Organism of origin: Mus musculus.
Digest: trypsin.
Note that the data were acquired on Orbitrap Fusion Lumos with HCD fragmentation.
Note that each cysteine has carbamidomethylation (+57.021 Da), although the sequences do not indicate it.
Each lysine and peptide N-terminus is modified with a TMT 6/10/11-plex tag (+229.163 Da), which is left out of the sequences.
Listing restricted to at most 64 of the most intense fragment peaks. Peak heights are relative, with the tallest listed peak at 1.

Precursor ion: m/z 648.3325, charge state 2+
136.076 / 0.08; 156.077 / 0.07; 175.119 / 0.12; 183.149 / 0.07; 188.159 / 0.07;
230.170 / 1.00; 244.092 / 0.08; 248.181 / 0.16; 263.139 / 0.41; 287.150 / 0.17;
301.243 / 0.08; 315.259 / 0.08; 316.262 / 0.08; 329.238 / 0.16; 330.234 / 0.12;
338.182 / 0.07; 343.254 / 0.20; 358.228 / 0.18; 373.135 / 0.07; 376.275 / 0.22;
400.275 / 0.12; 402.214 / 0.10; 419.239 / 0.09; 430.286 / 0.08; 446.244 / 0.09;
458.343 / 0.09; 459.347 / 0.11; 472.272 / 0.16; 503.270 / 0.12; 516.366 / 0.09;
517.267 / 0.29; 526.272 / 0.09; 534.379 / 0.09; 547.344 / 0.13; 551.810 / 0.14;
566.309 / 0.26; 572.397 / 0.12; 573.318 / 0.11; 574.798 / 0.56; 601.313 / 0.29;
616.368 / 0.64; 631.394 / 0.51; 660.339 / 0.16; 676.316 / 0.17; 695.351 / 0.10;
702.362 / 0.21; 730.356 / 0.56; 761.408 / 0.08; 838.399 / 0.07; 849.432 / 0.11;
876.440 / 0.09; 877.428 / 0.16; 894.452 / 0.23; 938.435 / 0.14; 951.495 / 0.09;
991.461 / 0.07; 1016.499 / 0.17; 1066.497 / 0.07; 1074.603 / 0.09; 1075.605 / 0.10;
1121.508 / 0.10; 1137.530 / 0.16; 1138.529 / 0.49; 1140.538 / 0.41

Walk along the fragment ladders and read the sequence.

The precursor appears at m/z 648.3325 with charge 2+; its neutral mass is 1294.650 Da.

Reading from the C-terminal end, the y series starts at water plus a proton (19.018):
y2 263.139: +244.121 = a gap that fits F + P, or L/I + M (order open)
y3 419.239: +156.100 = R
y4 566.309: +147.070 = F
y5 695.351: +129.042 = E
y7 938.435: +243.084 = a gap that fits D + Q, or E + N, or G + W (order open)
Difference between MH+ and the last y ion: 357.22 = Q with the terminal +229.16

From a start of one proton (1.007), the b ions read from the N-terminal end:
b1 358.228: +357.221 = Q with the terminal +229.16
b2 472.272: +114.044 = N
b3 601.313: +129.041 = E
b4 730.356: +129.043 = E
b5 877.428: +147.072 = F
Delta (MH+ - H2O - last b): 400.22 = a gap, not read here

That gives QNEEFR<244.121>; these steps do not settle the rest.

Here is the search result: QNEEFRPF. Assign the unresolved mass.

244.121 = PF (calculated 244.121)
Total: 1294.651 Da calculated, 1294.650 Da from the precursor.

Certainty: 99%
Annotation: 263.139: y2, 419.239: y3, 566.309: y4, 695.351: y5, 938.435: y7, 358.228: b1, 472.272: b2, 601.313: b3, 730.356: b4, 877.428: b5, 517.267: b6^2+, 402.214: y3-NH3, 1016.499: b6-NH3, 330.234: a1, 573.318: a3, 702.362: a4, 849.432: a5, 373.135: NEE internal, 230.170: cleaved tag